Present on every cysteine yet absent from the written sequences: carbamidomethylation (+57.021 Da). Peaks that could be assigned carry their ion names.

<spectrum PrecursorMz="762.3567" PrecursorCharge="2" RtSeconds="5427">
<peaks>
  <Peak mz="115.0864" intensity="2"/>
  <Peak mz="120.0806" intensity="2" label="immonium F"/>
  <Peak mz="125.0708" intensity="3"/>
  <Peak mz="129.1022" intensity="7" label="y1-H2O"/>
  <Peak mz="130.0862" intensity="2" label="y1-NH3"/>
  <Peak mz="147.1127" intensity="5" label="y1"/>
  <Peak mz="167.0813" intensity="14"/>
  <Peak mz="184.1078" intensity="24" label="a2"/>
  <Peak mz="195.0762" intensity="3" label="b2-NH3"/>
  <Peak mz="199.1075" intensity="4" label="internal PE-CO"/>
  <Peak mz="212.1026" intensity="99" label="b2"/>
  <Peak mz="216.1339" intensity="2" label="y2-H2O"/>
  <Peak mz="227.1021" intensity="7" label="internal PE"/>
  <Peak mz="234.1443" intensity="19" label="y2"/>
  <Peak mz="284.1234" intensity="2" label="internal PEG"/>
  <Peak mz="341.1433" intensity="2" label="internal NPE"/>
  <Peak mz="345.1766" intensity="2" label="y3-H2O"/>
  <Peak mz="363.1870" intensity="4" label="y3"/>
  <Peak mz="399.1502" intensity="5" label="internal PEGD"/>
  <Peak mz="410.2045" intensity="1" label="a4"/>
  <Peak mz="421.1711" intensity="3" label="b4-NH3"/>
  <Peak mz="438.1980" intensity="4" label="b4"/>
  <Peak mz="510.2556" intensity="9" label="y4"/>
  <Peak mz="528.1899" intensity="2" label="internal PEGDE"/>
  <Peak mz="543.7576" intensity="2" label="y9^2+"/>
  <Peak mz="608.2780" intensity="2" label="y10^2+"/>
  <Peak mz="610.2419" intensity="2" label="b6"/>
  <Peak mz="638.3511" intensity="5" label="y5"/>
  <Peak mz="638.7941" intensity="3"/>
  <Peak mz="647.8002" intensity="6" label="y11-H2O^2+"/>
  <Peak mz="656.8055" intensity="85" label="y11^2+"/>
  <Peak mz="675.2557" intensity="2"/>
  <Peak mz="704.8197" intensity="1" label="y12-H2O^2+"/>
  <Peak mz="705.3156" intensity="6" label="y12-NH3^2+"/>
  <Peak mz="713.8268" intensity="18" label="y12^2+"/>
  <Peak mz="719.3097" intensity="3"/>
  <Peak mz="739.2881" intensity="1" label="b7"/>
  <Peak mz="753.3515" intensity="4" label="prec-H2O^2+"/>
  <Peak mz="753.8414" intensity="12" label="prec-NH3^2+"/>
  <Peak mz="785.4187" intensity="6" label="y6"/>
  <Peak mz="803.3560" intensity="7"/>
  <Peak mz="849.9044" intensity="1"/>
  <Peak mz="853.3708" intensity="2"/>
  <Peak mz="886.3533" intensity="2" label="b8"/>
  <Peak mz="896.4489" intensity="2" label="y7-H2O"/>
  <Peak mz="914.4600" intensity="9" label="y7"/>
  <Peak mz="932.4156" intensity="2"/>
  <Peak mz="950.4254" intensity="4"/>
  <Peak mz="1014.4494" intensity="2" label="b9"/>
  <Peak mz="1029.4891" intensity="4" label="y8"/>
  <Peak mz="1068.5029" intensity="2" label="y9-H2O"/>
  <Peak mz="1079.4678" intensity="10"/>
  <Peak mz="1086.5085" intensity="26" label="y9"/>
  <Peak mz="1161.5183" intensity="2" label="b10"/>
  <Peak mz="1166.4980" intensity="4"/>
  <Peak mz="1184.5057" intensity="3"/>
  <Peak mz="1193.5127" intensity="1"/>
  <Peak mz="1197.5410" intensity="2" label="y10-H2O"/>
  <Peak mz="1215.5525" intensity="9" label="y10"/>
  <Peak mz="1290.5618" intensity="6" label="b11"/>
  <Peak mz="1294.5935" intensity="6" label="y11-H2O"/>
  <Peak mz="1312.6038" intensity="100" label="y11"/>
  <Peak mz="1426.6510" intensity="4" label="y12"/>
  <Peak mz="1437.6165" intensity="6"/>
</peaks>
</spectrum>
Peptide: PNPEGDEFKFESK
Reliability: 99%
Molecular formula: C68H98N16O24; Mass error: +3.2 ppm; Bond coverage: 12 of 12; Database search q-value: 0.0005

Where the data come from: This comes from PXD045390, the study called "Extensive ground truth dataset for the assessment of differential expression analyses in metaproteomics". Enzymatic digestion was performed using trypsin. Precursors were fragmented using HCD; instrument: Orbitrap Exploris 480.